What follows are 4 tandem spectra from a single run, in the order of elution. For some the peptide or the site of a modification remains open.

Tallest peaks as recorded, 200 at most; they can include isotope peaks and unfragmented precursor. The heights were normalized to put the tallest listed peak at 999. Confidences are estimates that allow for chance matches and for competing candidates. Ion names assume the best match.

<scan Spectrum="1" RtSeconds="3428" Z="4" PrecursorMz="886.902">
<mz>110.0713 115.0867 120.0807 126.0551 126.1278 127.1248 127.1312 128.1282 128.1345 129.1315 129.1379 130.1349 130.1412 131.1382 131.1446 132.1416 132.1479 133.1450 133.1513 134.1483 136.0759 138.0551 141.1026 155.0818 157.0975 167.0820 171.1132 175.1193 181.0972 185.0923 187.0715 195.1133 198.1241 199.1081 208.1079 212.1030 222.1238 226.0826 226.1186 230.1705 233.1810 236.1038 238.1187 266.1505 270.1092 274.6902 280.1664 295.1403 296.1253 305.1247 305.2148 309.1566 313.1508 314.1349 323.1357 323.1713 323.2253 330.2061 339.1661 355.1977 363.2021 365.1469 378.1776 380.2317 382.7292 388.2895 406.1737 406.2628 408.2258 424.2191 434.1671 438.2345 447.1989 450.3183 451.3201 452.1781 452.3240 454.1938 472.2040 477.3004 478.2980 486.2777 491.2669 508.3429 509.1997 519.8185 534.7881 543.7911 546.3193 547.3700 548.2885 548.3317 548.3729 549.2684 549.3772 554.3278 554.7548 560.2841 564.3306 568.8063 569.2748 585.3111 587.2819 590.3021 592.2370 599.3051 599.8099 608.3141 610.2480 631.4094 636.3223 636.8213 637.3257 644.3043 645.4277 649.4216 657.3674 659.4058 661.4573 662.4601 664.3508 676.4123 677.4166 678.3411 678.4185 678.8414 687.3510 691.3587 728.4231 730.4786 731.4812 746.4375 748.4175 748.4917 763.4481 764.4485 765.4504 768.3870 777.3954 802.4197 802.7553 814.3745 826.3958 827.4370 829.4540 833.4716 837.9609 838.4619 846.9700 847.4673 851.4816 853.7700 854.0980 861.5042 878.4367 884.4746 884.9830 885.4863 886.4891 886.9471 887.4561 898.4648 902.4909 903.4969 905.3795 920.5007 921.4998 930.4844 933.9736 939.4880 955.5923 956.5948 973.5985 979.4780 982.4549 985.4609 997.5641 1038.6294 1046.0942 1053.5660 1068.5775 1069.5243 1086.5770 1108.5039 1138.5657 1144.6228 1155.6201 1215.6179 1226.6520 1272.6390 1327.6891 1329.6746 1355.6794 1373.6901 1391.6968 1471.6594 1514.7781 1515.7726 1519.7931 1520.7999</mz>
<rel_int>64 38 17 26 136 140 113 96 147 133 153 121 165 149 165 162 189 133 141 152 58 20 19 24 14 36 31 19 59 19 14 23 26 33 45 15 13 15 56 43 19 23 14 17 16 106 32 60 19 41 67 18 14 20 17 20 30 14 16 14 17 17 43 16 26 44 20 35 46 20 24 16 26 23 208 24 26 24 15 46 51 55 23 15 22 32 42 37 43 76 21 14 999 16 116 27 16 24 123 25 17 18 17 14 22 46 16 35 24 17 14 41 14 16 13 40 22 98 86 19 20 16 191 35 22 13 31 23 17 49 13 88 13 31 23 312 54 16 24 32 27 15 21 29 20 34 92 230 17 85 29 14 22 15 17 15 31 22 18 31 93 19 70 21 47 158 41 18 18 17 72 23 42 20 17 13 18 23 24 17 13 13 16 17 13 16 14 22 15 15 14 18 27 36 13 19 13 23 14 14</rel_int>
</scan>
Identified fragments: 126.1278 reporter; 127.1248 reporter; 127.1312 reporter; 128.1282 reporter; 128.1345 reporter; 129.1315 reporter; 129.1379 reporter; 130.1349 reporter; 130.1412 reporter; 131.1382 reporter; 131.1446 reporter; 132.1416 reporter; 132.1479 reporter; 133.1450 reporter; 133.1513 reporter; 134.1483 reporter; 136.0759 imm. Y; 157.0975 int. VG; 167.0820 int. PS-H2O; 171.1132 int. PT-CO; 181.0972 int. PT-H2O; 185.0923 int. PS; 187.0715 int. EG; 198.1241 int. PQ-CO; 199.1081 int. PT; 226.1186 int. PQ; 274.6902 y2^2+; 295.1403 int. PQS-H2O; 296.1253 int. PSE-H2O; 305.2148 cleaved tag; 313.1508 int. PQS; 314.1349 int. PSE; 355.1977 int. PTVG; 365.1469 int. GSYG; 406.2628 b1; 451.3201 y1; 452.3240 y1 13C; 477.3004 b2; 478.2980 y6-H2O^2+; 546.3193 b3-H2O; 548.3729 y2; 549.3772 y2 13C; 564.3306 b3; 568.8063 y7-H2O^2+; 649.4216 a4; 659.4058 b4-H2O; 661.4573 y3; 662.4601 y3 13C; 677.4166 b4; 678.4185 b4 13C; 730.4786 y4-H2O; 731.4812 y4-H2O 13C; 746.4375 b5-H2O; 748.4917 y4; 764.4485 b5; 765.4504 b5 13C; 833.4716 b6-H2O; 851.4816 b6; 920.5007 b7-H3PO4; 921.4998 b7-H3PO4 13C; 939.4880 y15-H3PO4^2+; 955.5923 y6-H2O; 956.5948 y6-H2O 13C; 973.5985 y6; 979.4780 y15-H2O^2+; 1471.6594 b12-H3PO4
Assignment: (+304.21)-TASISSS(+79.97)PSEGT(+79.97)PTVGSYGC(+57.02)T(+79.97)PQSLPK(+304.21)
Reliability: 0.25
Next best: (+304.21)-TASISSS(+79.97)PSEGT(+79.97)PTVGS(+79.97)YGC(+57.02)TPQSLPK(+304.21) 0.15; (+304.21)-TASISSS(+79.97)PS(+79.97)EGTPTVGSYGC(+57.02)T(+79.97)PQSLPK(+304.21) 0.10; (+304.21)-TASISSS(+79.97)PSEGT(+79.97)PTVGSYGC(+57.02)TPQS(+79.97)LPK(+304.21) 0.10; something unlisted 0.40

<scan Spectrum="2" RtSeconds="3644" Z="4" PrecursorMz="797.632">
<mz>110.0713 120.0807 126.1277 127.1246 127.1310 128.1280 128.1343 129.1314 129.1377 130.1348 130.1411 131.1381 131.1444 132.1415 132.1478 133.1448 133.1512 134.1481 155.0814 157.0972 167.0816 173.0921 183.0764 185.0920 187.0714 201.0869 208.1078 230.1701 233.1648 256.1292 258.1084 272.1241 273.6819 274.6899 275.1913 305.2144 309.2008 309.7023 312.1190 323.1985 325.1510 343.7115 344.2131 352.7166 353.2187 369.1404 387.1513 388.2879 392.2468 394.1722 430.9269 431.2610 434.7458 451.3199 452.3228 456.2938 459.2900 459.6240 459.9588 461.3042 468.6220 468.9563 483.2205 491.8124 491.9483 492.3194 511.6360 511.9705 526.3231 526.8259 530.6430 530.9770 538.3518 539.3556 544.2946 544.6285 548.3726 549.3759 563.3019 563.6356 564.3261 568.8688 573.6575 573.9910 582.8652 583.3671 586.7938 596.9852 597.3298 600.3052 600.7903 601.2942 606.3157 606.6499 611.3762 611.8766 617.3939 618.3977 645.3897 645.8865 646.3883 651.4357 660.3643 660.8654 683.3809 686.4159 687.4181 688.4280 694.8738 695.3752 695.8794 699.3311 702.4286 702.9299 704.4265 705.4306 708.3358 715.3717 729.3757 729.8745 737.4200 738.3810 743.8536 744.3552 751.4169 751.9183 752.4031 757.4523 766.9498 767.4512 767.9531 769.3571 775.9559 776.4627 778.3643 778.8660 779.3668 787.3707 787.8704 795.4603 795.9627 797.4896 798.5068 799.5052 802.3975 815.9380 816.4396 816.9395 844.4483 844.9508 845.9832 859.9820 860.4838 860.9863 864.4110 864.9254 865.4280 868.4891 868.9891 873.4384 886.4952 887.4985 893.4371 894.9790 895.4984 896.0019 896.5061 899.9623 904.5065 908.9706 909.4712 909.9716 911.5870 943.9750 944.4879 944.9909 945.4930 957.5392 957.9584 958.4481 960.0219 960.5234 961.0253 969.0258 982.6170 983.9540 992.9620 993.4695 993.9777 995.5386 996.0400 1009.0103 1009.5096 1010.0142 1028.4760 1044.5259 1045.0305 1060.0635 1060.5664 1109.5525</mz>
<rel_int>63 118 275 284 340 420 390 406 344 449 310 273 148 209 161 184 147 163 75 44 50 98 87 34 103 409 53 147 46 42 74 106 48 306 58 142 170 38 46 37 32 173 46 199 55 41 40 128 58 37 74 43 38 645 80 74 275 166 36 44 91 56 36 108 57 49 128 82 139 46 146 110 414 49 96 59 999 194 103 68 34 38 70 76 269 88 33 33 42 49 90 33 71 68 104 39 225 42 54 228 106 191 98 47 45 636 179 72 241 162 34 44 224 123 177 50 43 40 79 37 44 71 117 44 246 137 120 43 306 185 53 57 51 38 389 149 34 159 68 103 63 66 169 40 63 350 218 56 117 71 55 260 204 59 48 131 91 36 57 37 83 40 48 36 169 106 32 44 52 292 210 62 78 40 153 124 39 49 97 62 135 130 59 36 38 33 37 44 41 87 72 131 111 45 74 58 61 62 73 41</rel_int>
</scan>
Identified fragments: 126.1277 reporter; 127.1246 reporter; 127.1310 reporter; 128.1280 reporter; 128.1343 reporter; 129.1314 reporter; 129.1377 reporter; 130.1348 reporter; 130.1411 reporter; 131.1381 reporter; 131.1444 reporter; 132.1415 reporter; 132.1478 reporter; 133.1448 reporter; 133.1512 reporter; 134.1481 reporter; 173.0921 int. EA-CO; 183.0764 int. EA-H2O; 187.0714 int. EG; 201.0869 int. EA; 258.1084 int. GEA; 272.1241 int. AEA; 274.6899 y2^2+; 275.1913 y2^2+ 13C; 305.2144 cleaved tag; 309.2008 y3-H3PO4^2+; 309.7023 y3-H3PO4^2+ 13C; 352.7166 y4-H3PO4^2+; 353.2187 y4-H3PO4^2+ 13C; 387.1513 int. EGEA; 392.2468 b1; 451.3199 y1; 452.3228 y1 13C; 456.2938 b3^2+; 491.8124 b4^2+; 526.3231 b5-H3PO4^2+; 526.8259 b5-H3PO4^2+ 13C; 548.3726 y2; 549.3759 y2 13C; 582.8652 b6-H3PO4^2+; 583.3671 b6-H3PO4^2+ 13C; 611.3762 b7-H3PO4^2+; 611.8766 b7-H3PO4^2+ 13C; 617.3939 y3-H3PO4; 618.3977 y3-H3PO4 13C; 660.3643 b7^2+; 660.8654 b7^2+ 13C; 694.8738 b8-H3PO4^2+; 695.3752 b8-H3PO4^2+ 13C; 695.8794 b8-H3PO4^2+ 13C2; 704.4265 y4-H3PO4; 705.4306 y4-H3PO4 13C; 715.3717 y3; 751.4169 b9-H3PO4^2+; 751.9183 b9-H3PO4^2+ 13C; 802.3975 y4; 815.9380 b10-H3PO4^2+; 816.4396 b10-H3PO4^2+ 13C; 816.9395 b10-H3PO4^2+ 13C2; 844.4483 b11-H3PO4^2+; 844.9508 b11-H3PO4^2+ 13C; 864.9254 b10^2+; 865.4280 b10^2+ 13C; 873.4384 y5; 893.4371 b11^2+; 904.5065 y6-H3PO4; 908.9706 b12-H3PO4^2+; 909.4712 b12-H3PO4^2+ 13C; 909.9716 b12-H3PO4^2+ 13C2; 911.5870 b3; 944.4879 b13-H3PO4^2+; 944.9909 b13-H3PO4^2+ 13C; 945.4930 b13-H3PO4^2+ 13C2; 957.9584 b12^2+; 982.6170 b4; 1009.0103 b14-H3PO4^2+; 1009.5096 b14-H3PO4^2+ 13C; 1010.0142 b14-H3PO4^2+ 13C2; 1044.5259 b15-H3PO4^2+; 1045.0305 b15-H3PO4^2+ 13C
Assignment: (+304.21)-SSK(+304.21)AS(+79.97)LGS(+79.97)LEGEAEAEASS(+79.97)PK(+304.21)
Reliability: 0.98
Theoretical neutral mass: 3186.4957 Da

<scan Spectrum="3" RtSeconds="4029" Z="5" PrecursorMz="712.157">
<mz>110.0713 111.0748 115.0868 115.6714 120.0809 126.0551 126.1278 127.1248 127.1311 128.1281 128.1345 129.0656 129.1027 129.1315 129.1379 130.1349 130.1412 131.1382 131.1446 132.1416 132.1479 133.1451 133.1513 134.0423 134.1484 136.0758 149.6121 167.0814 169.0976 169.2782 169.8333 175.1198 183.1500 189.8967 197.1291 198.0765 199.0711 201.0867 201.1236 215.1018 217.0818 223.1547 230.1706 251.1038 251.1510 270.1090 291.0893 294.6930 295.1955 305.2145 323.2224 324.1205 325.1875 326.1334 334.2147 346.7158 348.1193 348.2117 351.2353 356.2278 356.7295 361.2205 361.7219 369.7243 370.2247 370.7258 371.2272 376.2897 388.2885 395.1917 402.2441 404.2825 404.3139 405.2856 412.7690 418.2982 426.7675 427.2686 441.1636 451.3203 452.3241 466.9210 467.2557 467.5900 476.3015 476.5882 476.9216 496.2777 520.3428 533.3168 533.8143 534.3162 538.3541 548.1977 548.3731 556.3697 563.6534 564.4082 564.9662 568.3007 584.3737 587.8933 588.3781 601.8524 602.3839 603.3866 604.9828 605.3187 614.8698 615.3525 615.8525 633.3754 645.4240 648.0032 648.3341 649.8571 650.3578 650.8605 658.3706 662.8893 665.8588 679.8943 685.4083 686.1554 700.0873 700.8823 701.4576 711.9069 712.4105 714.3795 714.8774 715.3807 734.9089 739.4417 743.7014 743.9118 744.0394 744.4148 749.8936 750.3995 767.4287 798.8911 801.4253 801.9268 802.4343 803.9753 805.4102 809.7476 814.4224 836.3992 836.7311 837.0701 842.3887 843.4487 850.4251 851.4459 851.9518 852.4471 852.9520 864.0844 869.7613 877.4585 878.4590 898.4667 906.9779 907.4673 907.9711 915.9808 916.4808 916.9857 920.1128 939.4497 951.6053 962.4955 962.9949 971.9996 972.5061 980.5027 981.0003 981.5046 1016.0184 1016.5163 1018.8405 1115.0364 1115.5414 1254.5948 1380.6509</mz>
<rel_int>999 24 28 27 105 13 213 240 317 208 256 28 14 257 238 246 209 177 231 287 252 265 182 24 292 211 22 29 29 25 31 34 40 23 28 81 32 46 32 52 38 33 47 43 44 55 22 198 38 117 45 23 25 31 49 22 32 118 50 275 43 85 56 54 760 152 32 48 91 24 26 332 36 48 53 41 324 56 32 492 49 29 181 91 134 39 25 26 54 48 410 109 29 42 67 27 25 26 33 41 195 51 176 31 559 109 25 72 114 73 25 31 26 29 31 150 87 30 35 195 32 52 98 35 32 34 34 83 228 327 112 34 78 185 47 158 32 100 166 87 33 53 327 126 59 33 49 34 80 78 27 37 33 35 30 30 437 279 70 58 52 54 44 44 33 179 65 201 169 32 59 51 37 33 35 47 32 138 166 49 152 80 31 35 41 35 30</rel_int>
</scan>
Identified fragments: 110.0713 imm. H; 111.0748 imm. H 13C; 126.1278 reporter; 127.1248 reporter; 127.1311 reporter; 128.1281 reporter; 128.1345 reporter; 129.1315 reporter; 129.1379 reporter; 130.1349 reporter; 130.1412 reporter; 131.1382 reporter; 131.1446 reporter; 132.1416 reporter; 132.1479 reporter; 133.1451 reporter; 133.1513 reporter; 134.1484 reporter; 136.0758 imm. Y; 199.0711 int. TD-H2O; 201.0867 int. EA; 215.1018 int. VD; 217.0818 int. TD; 223.1547 int. HI-CO; 251.1510 int. HI; 294.6930 y2^2+; 295.1955 y2^2+ 13C; 305.2145 cleaved tag; 351.2353 y3^2+; 361.2205 b4-H2O^2+; 361.7219 b4-H2O^2+ 13C; 370.2247 b4^2+; 370.7258 b4^2+ 13C; 371.2272 b4^2+ 13C2; 376.2897 a1; 404.2825 b1; 405.2856 b1 13C; 426.7675 b5^2+; 427.2686 b5^2+ 13C; 451.3203 y1; 452.3241 y1 13C; 476.3015 b6^2+; 496.2777 y9^3+; 533.8143 b7^2+; 534.3162 b7^2+ 13C; 568.3007 y11^3+; 584.3737 b3-H2O; 588.3781 y2; 602.3839 b3; 603.3866 b3 13C; 614.8698 y7^2+; 649.8571 b9-H3PO4^2+; 650.3578 b9-H3PO4^2+ 13C; 650.8605 b9-H3PO4^2+ 13C2; 701.4576 y3; 714.3795 b10-H3PO4^2+; 714.8774 b10-H3PO4^2+ 13C; 715.3807 b10-H3PO4^2+ 13C2; 734.9089 y9-H2O^2+; 739.4417 b4; 743.9118 y9^2+; 744.4148 y9^2+ 13C; 749.8936 b11-H3PO4^2+; 750.3995 b11-H3PO4^2+ 13C; 798.8911 b11^2+; 801.4253 y10^2+; 801.9268 y10^2+ 13C; 802.4343 y10^2+ 13C2; 814.4224 b12-H3PO4^2+; 851.9518 y11^2+; 852.4471 y11^2+ 13C; 852.9520 y11^2+ 13C2; 906.9779 y12-H2O^2+; 907.4673 y12-NH3^2+; 907.9711 y12-NH3^2+ 13C; 915.9808 y12^2+; 916.4808 y12^2+ 13C; 916.9857 y12^2+ 13C2; 980.5027 y13^2+; 981.0003 y13^2+ 13C; 981.5046 y13^2+ 13C2; 1016.0184 y14^2+; 1016.5163 y14^2+ 13C
Assignment: (+304.21)-VPTHIVDYS(+79.97)EAEQTDEELREEIHK(+304.21) with an M+1 precursor
Reliability: 0.99
Theoretical neutral mass: 3554.7427 Da

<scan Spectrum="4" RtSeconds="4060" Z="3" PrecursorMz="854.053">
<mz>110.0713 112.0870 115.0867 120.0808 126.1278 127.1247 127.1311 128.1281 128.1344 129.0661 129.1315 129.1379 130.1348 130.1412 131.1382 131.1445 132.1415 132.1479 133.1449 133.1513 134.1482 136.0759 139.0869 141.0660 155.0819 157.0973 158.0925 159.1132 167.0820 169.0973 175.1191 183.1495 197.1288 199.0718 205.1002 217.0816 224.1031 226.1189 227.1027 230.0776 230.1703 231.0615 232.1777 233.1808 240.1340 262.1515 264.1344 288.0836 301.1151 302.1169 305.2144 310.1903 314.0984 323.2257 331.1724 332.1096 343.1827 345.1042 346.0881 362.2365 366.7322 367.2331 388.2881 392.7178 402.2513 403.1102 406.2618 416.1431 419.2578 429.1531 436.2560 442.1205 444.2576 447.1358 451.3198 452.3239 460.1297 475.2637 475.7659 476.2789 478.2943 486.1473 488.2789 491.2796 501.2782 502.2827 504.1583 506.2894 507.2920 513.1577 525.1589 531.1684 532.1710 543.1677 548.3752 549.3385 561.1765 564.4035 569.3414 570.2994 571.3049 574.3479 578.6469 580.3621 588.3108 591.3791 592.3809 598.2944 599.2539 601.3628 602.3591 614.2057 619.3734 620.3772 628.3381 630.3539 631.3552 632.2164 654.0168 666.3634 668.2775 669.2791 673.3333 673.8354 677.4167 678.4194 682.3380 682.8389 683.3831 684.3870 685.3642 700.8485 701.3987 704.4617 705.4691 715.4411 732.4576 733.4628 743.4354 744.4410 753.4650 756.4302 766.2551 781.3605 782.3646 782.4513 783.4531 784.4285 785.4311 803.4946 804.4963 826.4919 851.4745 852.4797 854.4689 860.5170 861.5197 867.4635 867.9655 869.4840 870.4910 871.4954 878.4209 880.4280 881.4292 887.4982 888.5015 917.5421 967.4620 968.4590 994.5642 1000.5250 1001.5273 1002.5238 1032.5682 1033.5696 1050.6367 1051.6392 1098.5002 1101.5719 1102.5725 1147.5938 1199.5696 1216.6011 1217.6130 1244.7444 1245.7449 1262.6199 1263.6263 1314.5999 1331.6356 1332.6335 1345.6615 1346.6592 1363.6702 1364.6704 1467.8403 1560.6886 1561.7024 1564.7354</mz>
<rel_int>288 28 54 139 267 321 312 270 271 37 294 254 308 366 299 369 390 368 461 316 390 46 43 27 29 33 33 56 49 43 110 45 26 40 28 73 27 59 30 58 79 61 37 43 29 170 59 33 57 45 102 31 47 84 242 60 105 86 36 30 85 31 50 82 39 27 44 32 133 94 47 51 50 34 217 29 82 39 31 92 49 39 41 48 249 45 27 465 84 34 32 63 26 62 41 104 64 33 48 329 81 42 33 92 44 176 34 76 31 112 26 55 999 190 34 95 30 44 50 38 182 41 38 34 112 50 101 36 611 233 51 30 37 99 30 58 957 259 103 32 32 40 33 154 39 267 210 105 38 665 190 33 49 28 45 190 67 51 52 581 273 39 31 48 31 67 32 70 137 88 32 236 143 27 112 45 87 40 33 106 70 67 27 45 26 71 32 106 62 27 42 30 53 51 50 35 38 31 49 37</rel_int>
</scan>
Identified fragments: 112.0870 imm. R-NH3; 126.1278 reporter; 127.1247 reporter; 127.1311 reporter; 128.1281 reporter; 128.1344 reporter; 129.0661 int. AG; 129.1315 reporter; 129.1379 reporter; 130.1348 reporter; 130.1412 reporter; 131.1382 reporter; 131.1445 reporter; 132.1415 reporter; 132.1479 reporter; 133.1449 reporter; 133.1513 reporter; 134.1482 reporter; 158.0925 y1-NH3; 175.1191 y1; 199.0718 int. DT-H2O; 217.0816 int. DT; 230.0776 int. GGD; 231.0615 int. DD; 262.1515 y2; 288.0836 int. GDD; 301.1151 int. AGGD; 305.2144 cleaved tag; 314.0984 int. DDT-H2O; 331.1724 y3-H3PO4; 332.1096 int. DDT; 345.1042 int. GGDD; 346.0881 int. DDD; 403.1102 int. GDDD; 419.2578 b1; 429.1531 y3; 444.2576 y4-H3PO4; 447.1358 int. DDDT; 478.2943 a2; 488.2789 b2-H2O; 501.2782 y5-H3PO4; 502.2827 y5-H3PO4 13C; 506.2894 b2; 507.2920 b2 13C; 591.3791 a3; 592.3809 a3 13C; 599.2539 y5; 601.3628 b3-H2O; 619.3734 b3; 620.3772 b3 13C; 668.2775 y6-H3PO4; 669.2791 y6-H3PO4 13C; 704.4617 a4; 705.4691 a4 13C; 732.4576 b4; 733.4628 b4 13C; 766.2551 y6; 781.3605 y7-H3PO4; 782.3646 y7-H3PO4 13C; 803.4946 b5; 804.4963 b5 13C; 860.5170 b6; 861.5197 b6 13C; 880.4280 y8-H3PO4; 881.4292 y8-H3PO4 13C; 917.5421 b7; 967.4620 y9-H3PO4; 968.4590 y9-H3PO4 13C; 1032.5682 b8; 1033.5696 b8 13C; 1098.5002 y10-H3PO4; 1147.5938 b9; 1262.6199 b10; 1263.6263 b10 13C; 1345.6615 b11-H2O; 1346.6592 b11-H2O 13C; 1363.6702 b11; 1364.6704 b11 13C
Assignment: (+304.21)-NSLLAGGDDDTMSVIS(+79.97)GIS(+79.97)SR with an M+1 precursor
Reliability: 0.95
Theoretical neutral mass: 2558.1297 Da

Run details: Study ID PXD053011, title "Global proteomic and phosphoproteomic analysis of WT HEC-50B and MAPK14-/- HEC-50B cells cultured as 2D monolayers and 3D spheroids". Sample species: Homo sapiens. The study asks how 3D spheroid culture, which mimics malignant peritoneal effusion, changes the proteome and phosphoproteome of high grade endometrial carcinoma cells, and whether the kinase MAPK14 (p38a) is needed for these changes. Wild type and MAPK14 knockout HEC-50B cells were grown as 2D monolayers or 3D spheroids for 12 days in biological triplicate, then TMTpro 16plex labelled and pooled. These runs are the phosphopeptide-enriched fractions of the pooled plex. Conditions of this sample: strain: HEC-50B; material: cells; time: 12 days culture; extract: phosphopeptides (Fe-NTA enrichment); mixed conditions: wild type and MAPK14 knockout, 2D monolayer and 3D spheroid; fraction: 2. The sample was digested using trypsin. Fragmentation by HCD; spectra measured on Orbitrap Exploris 480.